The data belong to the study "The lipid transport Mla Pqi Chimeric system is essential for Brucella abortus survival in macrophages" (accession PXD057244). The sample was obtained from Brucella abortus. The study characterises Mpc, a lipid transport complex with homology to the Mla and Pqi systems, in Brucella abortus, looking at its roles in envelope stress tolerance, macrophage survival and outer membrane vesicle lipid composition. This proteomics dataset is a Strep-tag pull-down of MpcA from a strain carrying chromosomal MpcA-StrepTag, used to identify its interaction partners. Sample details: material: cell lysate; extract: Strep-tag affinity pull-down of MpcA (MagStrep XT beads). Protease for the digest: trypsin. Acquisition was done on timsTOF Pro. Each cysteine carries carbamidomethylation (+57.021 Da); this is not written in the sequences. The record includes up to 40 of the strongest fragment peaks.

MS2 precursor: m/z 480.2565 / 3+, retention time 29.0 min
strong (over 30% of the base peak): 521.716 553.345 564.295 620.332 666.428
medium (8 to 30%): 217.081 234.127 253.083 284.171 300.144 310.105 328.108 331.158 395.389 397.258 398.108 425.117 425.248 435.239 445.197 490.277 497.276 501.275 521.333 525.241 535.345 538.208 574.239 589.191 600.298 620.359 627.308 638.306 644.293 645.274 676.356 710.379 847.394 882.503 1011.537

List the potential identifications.
AQLDESELGVLHK (very high, 99%)

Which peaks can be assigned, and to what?
y5	553.35
y6	666.43
y11(2+)	620.33
y9	1011.54
y9-18(2+)	497.28
y8	882.50
y2	284.17
y3	397.26
b6	644.29

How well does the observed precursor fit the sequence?
By calculation the m/z is 480.2561, which means an error of +0.9 ppm.

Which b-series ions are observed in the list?
b6.